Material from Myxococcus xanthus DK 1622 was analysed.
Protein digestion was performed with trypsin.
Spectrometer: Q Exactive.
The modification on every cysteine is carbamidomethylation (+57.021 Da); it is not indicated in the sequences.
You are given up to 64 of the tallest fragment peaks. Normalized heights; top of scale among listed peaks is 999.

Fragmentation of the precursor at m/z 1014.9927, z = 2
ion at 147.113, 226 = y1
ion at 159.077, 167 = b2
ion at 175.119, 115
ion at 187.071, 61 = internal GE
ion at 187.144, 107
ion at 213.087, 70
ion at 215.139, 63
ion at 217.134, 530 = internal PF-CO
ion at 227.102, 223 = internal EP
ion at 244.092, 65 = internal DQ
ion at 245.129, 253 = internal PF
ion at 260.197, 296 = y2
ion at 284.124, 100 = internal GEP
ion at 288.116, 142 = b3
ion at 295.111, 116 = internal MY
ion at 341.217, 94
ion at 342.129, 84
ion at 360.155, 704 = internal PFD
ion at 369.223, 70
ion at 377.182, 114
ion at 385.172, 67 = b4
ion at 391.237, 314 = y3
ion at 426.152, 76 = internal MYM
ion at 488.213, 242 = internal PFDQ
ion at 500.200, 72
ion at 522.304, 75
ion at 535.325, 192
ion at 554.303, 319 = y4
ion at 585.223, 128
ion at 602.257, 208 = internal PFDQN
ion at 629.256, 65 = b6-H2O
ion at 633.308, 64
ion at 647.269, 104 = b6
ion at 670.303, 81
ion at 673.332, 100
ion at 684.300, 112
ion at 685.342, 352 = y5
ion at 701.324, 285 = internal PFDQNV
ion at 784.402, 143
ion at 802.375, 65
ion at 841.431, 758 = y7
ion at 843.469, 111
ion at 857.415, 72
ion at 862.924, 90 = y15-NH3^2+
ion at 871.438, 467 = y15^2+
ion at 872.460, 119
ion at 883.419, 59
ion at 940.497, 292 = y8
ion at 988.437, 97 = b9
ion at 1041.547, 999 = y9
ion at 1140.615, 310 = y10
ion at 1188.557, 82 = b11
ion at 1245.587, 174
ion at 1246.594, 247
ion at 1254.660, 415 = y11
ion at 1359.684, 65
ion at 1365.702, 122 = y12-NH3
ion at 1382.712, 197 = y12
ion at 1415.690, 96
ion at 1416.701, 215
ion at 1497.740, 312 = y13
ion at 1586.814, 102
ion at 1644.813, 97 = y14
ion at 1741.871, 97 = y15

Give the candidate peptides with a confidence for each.
TGEPFDQNVTVGVMYMLK - 0.99

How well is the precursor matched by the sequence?
Against the calculated m/z of 1014.9921, the error is +0.6 ppm.